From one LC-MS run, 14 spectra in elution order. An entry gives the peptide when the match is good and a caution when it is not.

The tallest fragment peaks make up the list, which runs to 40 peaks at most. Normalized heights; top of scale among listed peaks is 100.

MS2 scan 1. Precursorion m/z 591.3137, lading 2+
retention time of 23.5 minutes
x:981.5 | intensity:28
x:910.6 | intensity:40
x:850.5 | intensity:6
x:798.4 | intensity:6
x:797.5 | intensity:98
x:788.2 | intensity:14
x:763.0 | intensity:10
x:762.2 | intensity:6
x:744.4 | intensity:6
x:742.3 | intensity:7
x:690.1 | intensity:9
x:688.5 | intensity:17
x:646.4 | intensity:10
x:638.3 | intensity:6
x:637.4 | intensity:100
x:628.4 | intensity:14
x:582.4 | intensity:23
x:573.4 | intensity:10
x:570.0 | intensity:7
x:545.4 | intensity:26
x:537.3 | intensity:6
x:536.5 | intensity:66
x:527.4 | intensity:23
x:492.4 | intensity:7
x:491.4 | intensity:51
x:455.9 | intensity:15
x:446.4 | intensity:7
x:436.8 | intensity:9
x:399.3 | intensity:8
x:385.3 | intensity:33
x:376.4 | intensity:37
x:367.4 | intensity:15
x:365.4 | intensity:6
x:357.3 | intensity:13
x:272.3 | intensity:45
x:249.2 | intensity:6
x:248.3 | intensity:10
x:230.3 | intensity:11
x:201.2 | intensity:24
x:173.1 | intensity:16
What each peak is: 637.4 y3+; 797.5 y4+; 536.5 y2+; 491.4 y6++; 272.3 b3+; 910.6 y5+; 376.4 y1+; 385.3 b4+; 981.5 y6+; 545.4 b5+; 201.2 b2+; 527.4 b5-H2O+; 582.4 prec-H2O++; 173.1 a2+; 455.9 y5++; 367.4 b4-H2O+; 628.4 b6-H2O+; 646.4 b6+; 399.3 y4++; 798.4 y4+ iso1; 638.3 y3+ iso1
Sequence: TVALC(cam)TC(cam)K(tmt) [99%]
Formula: C46[13C]4H89N12[15N]O15S2 | Calculated mass: 1180.6147 Da | Share of listed intensity explained: 80% | Source protein: CDGSH iron-sulfur domain-containing protein 3, mitochondrial (Cisd3, B1AR13) | Organism: Mus musculus

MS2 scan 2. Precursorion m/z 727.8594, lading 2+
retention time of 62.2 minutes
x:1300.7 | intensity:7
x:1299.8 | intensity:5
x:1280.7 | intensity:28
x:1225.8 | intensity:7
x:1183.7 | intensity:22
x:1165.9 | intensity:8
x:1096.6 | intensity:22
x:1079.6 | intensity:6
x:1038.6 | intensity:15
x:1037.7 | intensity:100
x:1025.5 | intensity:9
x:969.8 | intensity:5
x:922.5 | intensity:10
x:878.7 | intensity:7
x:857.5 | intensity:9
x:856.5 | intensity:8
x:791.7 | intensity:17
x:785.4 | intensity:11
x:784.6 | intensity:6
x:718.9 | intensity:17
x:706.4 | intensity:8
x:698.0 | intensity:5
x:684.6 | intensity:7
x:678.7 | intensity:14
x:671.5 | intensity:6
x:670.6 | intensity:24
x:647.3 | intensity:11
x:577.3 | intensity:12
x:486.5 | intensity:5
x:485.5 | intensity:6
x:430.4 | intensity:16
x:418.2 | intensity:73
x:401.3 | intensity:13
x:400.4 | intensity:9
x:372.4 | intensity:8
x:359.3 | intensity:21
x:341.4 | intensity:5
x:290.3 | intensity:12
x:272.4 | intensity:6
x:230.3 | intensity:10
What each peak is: 1037.7 b7+; 418.2 y3+; 1280.7 b9+; 1096.6 y9+; 359.3 b1+; 718.9 prec-H2O++; 430.4 b2+; 1038.6 b7+ iso1; 678.7 b4+; 401.3 y3-NH3+; 290.3 y2+; 577.3 b3+; 647.3 y5-NH3+; 922.5 b6+; 400.4 y3-H2O+; 1025.5 y8+; 878.7 y7+; 1079.6 y9-NH3+
Sequence: (tmt)-EAFTIMDQN(deam)R [95%]; (tmt)-EAFTIMDQ(deam)NR [5%]
Positional isomers that this scan does not fully resolve.
Formula: C59[13C]4H100N15[15N]O21S | Calculated mass: 1453.7074 Da | Share of listed intensity explained: 66%

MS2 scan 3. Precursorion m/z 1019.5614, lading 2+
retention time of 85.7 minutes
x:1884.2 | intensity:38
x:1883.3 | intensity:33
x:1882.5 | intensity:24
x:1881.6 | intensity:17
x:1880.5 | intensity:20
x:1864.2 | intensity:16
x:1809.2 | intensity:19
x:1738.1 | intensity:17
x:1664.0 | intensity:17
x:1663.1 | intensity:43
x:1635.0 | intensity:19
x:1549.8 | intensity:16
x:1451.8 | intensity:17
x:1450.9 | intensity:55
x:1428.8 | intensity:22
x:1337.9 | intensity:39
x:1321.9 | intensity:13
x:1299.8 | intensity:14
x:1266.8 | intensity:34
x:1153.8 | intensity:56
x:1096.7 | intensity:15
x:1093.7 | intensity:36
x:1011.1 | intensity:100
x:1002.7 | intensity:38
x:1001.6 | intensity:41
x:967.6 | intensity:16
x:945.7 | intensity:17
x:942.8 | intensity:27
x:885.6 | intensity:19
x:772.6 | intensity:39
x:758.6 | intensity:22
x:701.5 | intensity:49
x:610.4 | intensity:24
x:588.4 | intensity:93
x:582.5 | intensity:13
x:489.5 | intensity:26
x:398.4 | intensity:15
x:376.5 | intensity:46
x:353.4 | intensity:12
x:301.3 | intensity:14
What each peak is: 588.4 b4+; 1153.8 y8+; 1450.9 y11+; 701.5 b5+; 376.5 y1+; 1663.1 b14+; 1337.9 y10+; 772.6 b6+; 1093.7 b9+; 1266.8 y9+; 942.8 b8+; 489.5 y2+; 885.6 b7+; 1635.0 a14+; 945.7 y6+; 1738.1 y14+; 1664.0 b14+ iso1; 1451.8 y11+ iso1; 1549.8 b13+; 1096.7 y7+; 301.3 b1+; 1321.9 b11+
Sequence: (tmt)-ASAELALGENNEVLK(tmt), carrying a sodium ion in place of a proton (+21.982 Da) at an undetermined site [90%]
Source protein: Aspartate aminotransferase, mitochondrial (Got2, P05202) | Organism: Mus musculus

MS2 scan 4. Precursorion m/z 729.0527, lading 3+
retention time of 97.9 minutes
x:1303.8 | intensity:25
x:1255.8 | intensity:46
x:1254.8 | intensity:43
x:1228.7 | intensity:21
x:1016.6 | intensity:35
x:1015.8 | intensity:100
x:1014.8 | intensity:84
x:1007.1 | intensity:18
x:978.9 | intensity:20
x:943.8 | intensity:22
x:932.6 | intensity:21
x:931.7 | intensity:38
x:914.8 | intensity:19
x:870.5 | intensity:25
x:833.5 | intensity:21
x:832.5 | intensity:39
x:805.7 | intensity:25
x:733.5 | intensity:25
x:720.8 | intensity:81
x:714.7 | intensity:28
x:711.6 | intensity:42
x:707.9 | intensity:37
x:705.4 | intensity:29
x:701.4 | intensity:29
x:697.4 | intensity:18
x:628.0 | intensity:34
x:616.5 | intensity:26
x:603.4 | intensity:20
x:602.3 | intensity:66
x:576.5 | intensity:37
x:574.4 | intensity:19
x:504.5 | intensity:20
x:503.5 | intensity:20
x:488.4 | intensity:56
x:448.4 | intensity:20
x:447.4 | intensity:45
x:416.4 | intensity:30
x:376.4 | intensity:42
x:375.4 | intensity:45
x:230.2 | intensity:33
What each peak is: 602.3 b4+; 447.4 y2+; 1254.8 y9+; 376.4 y1+; 832.5 b6+; 931.7 b7+; 576.5 y3+; 628.0 y9++; 416.4 b2+; 705.4 y4+; 733.5 b5+; 805.7 b13++; 932.6 b7+ iso1; 833.5 b6+ iso1; 503.5 b3+; 603.4 b4+ iso1; 574.4 a4+
Sequence: (tmt)-GESVMVVPTLSEEEAK(tmt) with a sodium ion in place of a proton (+21.982 Da); the site is not settled [90%]
Source protein: Peroxiredoxin-6 (Prdx6, O08709) | Organism: Mus musculus

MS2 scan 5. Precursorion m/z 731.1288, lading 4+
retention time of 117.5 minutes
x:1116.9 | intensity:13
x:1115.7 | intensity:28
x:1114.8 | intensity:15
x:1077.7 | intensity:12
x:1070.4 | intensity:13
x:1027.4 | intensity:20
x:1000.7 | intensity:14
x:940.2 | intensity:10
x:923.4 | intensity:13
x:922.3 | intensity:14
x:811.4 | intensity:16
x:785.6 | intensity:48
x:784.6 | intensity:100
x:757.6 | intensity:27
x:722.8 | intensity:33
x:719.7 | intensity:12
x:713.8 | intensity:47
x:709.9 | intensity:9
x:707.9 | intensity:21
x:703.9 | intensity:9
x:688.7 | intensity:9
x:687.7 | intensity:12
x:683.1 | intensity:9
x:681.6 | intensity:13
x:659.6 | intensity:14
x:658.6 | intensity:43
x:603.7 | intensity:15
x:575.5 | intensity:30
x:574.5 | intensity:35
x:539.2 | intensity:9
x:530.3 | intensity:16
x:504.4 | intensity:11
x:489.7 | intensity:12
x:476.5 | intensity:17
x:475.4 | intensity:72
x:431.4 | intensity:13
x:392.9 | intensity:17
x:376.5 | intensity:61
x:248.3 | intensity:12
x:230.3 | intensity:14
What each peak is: 784.6 y5+; 475.4 y2+; 376.5 y1+; 785.6 y5+ iso1; 658.6 b5+; 574.5 y3+; 757.6 b6+; 476.5 y2+ iso1; 392.9 y5++; 530.3 b4+; 1114.8 b9+; 659.6 b5+ iso1; 431.4 b3+; 687.7 y4+; 719.7 y10++
Sequence: (tmt)-GGSVQVLEDQELTC(cam)QPEPLVVK(tmt) with a calcium ion in place of two protons (+37.947 Da); the site is not settled [90%]

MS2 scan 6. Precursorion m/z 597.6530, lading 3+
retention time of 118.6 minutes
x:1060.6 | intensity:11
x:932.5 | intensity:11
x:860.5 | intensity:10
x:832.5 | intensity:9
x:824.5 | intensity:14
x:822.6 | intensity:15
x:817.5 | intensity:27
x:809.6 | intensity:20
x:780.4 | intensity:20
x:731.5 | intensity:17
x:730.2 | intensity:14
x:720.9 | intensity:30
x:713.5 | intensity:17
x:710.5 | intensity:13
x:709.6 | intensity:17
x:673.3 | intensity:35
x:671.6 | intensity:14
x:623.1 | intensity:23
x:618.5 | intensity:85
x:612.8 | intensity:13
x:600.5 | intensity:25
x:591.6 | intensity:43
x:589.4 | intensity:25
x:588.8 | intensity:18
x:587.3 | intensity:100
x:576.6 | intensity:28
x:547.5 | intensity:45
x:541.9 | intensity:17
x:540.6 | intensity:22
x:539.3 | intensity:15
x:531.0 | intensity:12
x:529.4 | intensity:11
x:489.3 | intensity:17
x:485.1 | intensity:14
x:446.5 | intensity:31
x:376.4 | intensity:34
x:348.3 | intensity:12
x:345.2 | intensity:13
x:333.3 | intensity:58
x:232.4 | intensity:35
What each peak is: 587.3 b8++; 618.5 y6+; 333.3 y3+; 547.5 y5+; 232.4 y2+; 673.3 b10++; 446.5 y4+; 720.9 b11-H2O++; 817.5 b5+; 600.5 y6-H2O+; 623.1 b9++; 780.4 b12++; 731.5 y7+; 730.2 b11++; 531.0 b7++; 932.5 b6+; 529.4 y5-H2O+; 1060.6 b7+
Sequence: (tmt)-VDFPQ(deam)DQLATLTGR [80%]; (tmt)-VDFPQDQ(deam)LATLTGR [15%]
Positional isomers that this scan does not fully resolve.
Source protein: Malate dehydrogenase, mitochondrial (Mdh2, P08249) | Organism: Mus musculus

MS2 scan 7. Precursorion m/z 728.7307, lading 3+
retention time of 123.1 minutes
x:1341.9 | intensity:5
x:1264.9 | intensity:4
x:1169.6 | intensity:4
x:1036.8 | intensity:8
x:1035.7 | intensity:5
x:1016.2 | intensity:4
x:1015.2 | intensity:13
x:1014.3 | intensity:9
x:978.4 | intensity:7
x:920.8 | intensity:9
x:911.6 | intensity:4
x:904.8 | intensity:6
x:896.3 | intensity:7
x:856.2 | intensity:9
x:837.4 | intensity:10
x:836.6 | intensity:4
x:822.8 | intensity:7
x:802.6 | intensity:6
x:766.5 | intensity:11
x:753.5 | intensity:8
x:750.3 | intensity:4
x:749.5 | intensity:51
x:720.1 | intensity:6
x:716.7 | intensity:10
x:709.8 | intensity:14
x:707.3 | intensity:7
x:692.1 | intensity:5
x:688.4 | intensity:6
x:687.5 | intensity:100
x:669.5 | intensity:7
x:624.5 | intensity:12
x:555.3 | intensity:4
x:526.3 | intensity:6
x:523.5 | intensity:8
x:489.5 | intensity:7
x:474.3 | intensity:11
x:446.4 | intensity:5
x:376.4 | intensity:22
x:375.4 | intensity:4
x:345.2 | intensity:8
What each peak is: 687.5 y4+; 749.5 b11++; 376.4 y1+; 709.8 y11++; 624.5 b9++; 474.3 b2+; 766.5 b4+; 837.4 b5+; 920.8 y14++; 856.2 y13++; 345.2 b1+; 1036.8 y7+; 669.5 y4-H2O+; 489.5 y2+; 688.4 y4+ iso1; 446.4 a2+; 911.6 y14-H2O++
Sequence: (tmt)-DEYEAPTIVLDPTIK(tmt) + a sodium ion in place of a proton (+21.982 Da) (site open) [90%]
Source protein: Titin (Ttn, A2ASS6) | Organism: Mus musculus

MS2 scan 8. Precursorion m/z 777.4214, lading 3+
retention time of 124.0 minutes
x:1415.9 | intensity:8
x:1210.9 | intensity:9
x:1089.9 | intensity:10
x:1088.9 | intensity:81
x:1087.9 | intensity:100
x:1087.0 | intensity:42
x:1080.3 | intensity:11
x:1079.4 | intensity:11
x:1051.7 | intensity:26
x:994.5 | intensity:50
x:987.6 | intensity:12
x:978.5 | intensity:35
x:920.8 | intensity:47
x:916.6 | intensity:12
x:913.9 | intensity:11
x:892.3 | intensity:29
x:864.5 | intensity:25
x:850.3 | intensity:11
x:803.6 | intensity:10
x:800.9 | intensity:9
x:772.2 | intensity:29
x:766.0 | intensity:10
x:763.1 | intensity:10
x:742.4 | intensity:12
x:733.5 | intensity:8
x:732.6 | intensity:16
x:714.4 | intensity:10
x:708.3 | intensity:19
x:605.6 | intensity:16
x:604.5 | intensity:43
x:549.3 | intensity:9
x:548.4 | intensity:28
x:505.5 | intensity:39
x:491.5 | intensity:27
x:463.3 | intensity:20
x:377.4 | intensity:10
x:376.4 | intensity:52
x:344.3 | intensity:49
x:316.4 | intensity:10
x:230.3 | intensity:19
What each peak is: none
Sequence: none found

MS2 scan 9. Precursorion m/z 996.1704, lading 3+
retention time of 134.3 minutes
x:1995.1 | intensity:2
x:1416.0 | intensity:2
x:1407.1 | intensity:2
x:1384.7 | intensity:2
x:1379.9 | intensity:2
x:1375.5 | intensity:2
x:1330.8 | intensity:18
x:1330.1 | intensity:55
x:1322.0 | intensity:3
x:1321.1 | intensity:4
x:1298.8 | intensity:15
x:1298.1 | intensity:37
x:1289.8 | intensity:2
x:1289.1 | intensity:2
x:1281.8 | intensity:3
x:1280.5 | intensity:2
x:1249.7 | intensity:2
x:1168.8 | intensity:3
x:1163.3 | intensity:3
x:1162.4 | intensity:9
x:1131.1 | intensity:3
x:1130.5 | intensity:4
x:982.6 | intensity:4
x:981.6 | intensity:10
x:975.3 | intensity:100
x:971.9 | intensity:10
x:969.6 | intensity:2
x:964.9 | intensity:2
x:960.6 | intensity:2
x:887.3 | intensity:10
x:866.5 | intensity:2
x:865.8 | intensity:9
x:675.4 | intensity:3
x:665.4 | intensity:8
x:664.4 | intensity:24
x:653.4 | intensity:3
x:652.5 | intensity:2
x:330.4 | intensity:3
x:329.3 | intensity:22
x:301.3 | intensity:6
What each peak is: 975.3 y9+; 1330.1 y25++; 664.4 y6+; 329.3 b1+; 981.6 b7+; 1162.4 b20++; 665.4 y6+ iso1; 301.3 a1+; 982.6 b7+ iso1; 652.5 b4+; 866.5 b6+; 1379.9 b11+
Sequence: (tmt)-VPPETIDSVIVGNVM(ox)QSSSDAAYLAR with a sodium ion in place of a proton (+21.982 Da); the site is not settled [40%]

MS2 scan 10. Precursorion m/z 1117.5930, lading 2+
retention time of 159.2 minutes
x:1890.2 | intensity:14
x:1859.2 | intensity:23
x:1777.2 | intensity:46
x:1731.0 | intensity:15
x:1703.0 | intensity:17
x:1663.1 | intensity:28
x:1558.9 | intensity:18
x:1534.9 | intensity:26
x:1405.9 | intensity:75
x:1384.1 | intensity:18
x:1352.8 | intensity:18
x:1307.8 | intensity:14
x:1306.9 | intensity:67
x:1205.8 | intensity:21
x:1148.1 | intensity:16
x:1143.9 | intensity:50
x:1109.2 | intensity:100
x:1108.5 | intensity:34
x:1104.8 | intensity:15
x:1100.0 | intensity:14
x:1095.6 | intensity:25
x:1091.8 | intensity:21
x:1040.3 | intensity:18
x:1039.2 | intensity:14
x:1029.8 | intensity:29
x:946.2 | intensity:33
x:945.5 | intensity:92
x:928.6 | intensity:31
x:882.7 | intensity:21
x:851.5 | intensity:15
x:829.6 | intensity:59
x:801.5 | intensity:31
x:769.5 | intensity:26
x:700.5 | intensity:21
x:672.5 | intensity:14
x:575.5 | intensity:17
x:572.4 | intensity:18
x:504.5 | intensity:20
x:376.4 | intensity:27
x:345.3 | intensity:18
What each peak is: none
Sequence: unknown

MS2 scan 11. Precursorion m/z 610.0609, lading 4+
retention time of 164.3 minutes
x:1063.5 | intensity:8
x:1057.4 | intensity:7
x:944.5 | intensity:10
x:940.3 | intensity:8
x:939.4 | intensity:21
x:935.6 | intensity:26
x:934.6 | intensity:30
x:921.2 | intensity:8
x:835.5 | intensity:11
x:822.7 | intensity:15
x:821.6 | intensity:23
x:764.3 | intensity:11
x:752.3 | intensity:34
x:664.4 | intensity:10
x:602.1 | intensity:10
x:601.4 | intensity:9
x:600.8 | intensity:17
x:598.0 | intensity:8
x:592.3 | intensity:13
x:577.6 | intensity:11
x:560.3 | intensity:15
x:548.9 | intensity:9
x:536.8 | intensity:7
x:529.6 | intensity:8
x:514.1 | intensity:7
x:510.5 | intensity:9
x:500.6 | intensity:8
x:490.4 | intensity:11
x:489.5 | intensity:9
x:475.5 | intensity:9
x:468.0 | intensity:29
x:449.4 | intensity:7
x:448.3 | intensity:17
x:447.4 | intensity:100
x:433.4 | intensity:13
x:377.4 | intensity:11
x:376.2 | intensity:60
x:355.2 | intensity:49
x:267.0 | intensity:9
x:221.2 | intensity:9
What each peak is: 447.4 y2+; 376.2 y1+; 355.2 b3++; 752.3 y10++; 934.6 b5+; 935.6 y6+; 939.4 b12++; 448.3 y2+ iso1; 560.3 y3+; 377.4 y1+ iso1
Sequence: (tmt)-YWELIYEDC(cam)M(ox)DLIAK(tmt) at M+1 [85%]
Formula: C106[13C]8H172N20[15N]2O32S2 | Calculated mass: 2435.2159 Da | Share of listed intensity explained: 53% | Source protein: Citrate synthase, mitochondrial (Cs, Q9CZU6) | Organism: Mus musculus

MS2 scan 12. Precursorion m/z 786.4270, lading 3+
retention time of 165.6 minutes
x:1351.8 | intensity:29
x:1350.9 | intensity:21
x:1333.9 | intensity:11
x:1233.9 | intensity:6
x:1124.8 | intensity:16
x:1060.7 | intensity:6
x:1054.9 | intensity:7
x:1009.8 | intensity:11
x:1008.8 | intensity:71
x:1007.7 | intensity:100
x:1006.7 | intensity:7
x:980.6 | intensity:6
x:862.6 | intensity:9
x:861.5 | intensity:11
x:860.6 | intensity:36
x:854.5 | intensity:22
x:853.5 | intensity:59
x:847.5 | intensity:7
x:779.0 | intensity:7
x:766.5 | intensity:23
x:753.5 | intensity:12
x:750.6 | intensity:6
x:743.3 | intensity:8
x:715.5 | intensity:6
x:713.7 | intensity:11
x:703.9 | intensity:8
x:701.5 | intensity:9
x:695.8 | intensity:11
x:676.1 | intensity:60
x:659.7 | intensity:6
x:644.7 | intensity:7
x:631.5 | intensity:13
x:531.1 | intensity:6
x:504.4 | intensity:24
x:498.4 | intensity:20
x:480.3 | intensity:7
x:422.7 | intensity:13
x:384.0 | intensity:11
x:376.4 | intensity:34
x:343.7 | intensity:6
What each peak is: 1007.7 b7+; 1008.8 b7+ iso1; 676.1 y10++; 853.5 y5+; 860.6 b6+; 376.4 y1+; 504.4 y2+; 766.5 y4+; 854.5 y5+ iso1; 1350.9 y10+; 1124.8 y8+; 1333.9 y10-NH3+; 713.7 b5+; 384.0 y4++; 861.5 b6+ iso1; 703.9 b11++; 1233.9 b9+
Sequence: (tmt)-IAVVTFFPEN(deam)GVSDFQK(tmt) [95%]
Formula: C105[13C]8H171N21[15N]2O31 | Calculated mass: 2356.2720 Da | Share of listed intensity explained: 70% | Source protein: Threonine synthase-like 1 (Thnsl1, Q8BH55) | Organism: Mus musculus

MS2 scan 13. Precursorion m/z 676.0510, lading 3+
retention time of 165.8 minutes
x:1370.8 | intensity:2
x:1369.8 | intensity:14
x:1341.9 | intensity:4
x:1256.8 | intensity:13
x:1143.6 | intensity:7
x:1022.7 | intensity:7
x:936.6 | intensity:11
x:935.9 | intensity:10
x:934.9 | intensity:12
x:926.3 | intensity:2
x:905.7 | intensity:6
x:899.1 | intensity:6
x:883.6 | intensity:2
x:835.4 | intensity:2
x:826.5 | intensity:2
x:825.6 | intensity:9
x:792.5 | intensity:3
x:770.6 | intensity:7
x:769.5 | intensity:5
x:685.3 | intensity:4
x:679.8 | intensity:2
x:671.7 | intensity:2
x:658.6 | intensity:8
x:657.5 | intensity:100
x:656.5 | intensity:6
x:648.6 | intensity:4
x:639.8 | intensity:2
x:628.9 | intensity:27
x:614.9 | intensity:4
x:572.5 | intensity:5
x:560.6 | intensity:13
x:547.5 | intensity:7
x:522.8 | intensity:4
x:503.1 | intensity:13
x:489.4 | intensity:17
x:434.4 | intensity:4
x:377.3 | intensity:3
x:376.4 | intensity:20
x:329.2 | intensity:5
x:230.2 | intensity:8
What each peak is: none
Sequence: unknown

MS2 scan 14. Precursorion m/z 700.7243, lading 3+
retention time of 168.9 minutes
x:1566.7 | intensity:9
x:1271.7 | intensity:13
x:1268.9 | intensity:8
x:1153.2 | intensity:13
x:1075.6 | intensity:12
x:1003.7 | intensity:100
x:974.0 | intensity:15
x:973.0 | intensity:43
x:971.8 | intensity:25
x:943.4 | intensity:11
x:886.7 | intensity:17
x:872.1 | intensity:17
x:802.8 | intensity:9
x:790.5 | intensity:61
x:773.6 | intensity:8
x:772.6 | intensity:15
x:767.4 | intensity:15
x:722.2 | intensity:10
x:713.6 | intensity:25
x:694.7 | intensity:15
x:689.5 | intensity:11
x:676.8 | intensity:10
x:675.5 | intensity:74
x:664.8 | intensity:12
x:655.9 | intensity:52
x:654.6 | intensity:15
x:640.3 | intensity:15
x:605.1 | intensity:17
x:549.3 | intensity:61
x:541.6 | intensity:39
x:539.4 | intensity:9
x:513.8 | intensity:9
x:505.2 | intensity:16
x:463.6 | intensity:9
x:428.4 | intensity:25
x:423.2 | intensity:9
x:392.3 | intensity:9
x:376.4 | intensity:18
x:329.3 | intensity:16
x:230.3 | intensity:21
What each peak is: 675.5 y4+; 790.5 y5+; 655.9 b10++; 541.6 b3+; 713.6 b11++; 428.4 b2+; 376.4 y1+; 886.7 y14++; 329.3 b1+; 654.6 b4+; 694.7 prec-H2O+++; 1075.6 y8+; 513.8 b7++
Sequence: (tmt)-VVLLFSDGLDDGIEK(tmt) with a sodium ion in place of a proton (+21.982 Da); the site is not settled [90%]
Source protein: Collagen alpha-6(VI) chain (Col6a6, Q8C6K9) | Organism: Mus musculus

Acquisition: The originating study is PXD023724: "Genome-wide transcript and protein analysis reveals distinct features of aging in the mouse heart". Organism of origin: Mus musculus. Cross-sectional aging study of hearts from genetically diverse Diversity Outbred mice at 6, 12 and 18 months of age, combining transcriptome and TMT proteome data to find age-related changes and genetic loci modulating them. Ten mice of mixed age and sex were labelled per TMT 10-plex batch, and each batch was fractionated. Cleavage enzyme: trypsin. Precursors were fragmented using CID; instrument: Orbitrap Fusion. Low-resolution MS/MS; allow 0.5 m/z on fragment masses.